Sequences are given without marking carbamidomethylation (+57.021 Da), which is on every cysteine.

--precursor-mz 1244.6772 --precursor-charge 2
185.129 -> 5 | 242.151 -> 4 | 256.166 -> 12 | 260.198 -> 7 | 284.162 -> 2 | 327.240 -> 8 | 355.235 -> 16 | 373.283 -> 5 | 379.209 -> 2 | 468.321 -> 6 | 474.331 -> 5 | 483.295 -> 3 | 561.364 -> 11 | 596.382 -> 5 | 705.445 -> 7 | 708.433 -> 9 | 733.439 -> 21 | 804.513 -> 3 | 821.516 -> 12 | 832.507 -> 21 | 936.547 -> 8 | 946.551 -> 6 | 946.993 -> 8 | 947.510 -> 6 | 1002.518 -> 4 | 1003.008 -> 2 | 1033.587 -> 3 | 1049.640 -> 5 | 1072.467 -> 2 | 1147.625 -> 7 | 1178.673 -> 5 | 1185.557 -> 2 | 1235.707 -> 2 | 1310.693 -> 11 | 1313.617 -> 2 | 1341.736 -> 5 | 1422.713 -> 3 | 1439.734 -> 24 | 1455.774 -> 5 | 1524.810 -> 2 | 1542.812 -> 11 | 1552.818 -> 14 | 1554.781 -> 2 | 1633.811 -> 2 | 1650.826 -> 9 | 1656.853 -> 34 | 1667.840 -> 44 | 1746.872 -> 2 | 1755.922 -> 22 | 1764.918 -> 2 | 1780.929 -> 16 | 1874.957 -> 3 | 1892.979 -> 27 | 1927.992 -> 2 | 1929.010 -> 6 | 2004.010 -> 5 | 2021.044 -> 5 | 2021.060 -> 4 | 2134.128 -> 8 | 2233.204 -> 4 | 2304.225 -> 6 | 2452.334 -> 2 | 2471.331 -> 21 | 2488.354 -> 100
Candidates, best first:
  IAAVLQHVNSNYEIDLFSTLIK (confidence 0.99)
Calculated mass: 2487.3373 Da
Mass error: +1.0 ppm
Matched intensity: 89%
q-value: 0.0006
Source protein: Alanine--tRNA ligase (alaS, A0A7H8UDQ4)
Species: Enterobacter cloacae
Precursor neutral mass: 2487.340 Da
Stretches of unproven order: I1-A2, I21-K22
Explained peaks: 185.129 b2; 242.151 int(LQ); 256.166 b3; 260.198 y2; 327.240 a4; 355.235 b4; 373.283 y3; 379.209 int(LQH); 468.321 b5; 474.331 y4; 561.364 y5; 596.382 b6; 705.445 a7; 708.433 y6; 733.439 b7; 804.513 a8; 821.516 y7; 832.507 b8; 936.547 y8; 946.551 b9; 946.993 y16(2+); 1002.518 y17-NH3(2+); 1033.587 b10; 1147.625 b11; 1178.673 y10; 1310.693 b12; 1341.736 y11; 1422.713 b13-NH3; 1439.734 b13; 1455.774 y12; 1524.810 y13-H2O; 1542.812 y13; 1552.818 b14; 1650.826 b15-NH3; 1656.853 y14; 1667.840 b15; 1755.922 y15; 1780.929 b16; 1874.957 y16-H2O; 1892.979 y16; 1927.992 b17; 2004.010 y17-NH3; 2021.044 y17; 2134.128 y18; 2233.204 y19; 2304.225 y20; 2488.354 p

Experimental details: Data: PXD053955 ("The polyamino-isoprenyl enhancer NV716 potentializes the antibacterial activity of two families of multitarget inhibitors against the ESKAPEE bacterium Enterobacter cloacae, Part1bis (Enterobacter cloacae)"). This sample is of Enterobacter cloacae origin. Digest: trypsin. Acquisition was done on Q Exactive Plus. The software merged each recognised isotope cluster into one peak at charge 1.